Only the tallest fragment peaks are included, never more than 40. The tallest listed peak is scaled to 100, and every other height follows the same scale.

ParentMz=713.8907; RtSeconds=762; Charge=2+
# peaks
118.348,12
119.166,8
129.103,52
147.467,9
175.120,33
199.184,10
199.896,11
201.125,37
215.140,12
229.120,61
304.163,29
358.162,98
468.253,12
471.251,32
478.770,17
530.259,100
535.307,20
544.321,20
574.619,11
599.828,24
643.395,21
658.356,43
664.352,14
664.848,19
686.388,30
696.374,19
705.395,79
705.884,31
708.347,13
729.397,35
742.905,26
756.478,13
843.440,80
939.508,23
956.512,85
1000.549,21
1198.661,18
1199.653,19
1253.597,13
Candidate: VEEILNAKPEER, 90%
Formula: C61H103N17O22
Precursor neutral mass: 1425.767 Da
Labelled peaks:
y1	175.12
a2	201.13
b2	229.12
y2	304.16
b3	358.16
b4	471.25
y8^2+	478.77
y4	530.26
y9^2+	535.31
y10^2+	599.83
y5	658.36
y11^2+	664.35
y11^2+ M+1	664.85
y6	729.40
y7	843.44
y8-17	939.51
y8	956.51
y10	1198.66

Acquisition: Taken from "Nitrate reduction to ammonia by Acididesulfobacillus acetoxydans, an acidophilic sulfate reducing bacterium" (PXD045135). The sample was obtained from Acididesulfobacillus acetoxydans. The proteins underwent trypsin digestion. Acquisition details: instrument Orbitrap Exploris 480, fragmentation HCD.